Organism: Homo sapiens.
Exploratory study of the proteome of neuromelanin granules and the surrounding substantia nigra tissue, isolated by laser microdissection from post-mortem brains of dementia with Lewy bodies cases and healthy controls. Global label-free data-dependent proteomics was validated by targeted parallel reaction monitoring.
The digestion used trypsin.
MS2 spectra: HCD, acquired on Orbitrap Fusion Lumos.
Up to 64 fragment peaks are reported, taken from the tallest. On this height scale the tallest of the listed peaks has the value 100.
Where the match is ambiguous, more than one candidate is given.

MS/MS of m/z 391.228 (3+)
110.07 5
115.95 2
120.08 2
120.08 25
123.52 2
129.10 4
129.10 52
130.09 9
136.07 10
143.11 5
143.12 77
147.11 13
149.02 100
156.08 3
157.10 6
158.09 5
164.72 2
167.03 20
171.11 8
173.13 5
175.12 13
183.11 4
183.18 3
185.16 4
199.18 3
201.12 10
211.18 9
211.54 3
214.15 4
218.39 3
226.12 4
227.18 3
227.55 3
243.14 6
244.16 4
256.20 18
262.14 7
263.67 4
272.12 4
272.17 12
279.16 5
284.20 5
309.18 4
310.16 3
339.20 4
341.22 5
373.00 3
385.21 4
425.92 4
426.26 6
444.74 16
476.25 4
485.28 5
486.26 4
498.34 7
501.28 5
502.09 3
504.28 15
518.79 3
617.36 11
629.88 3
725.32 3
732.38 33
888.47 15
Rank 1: GLLRIMM(+15.99)PPK
Certainty: leaning, 65%
Competing matches: GLLRIM(+15.99)MPPK (doubtful, 35%)
Positional isomers that this scan does not fully resolve.
Protein match: Heparan sulfate 2-O-sulfotransferase 1 (HS2ST1, Q7LGA3)
Residues: 2-11
Observed mass: 1170.662 Da
Peak annotations (best match): 129.10 y1-18 | 130.09 y1-17 | 143.12 a2 | 147.11 y1 | 171.11 b2 | 244.16 y2 | 256.20 a3 | 284.20 b3 | 341.22 y3 | 444.74 y7^2+ | 501.28 y8^2+ | 504.28 b9-18^2+ | 888.47 y7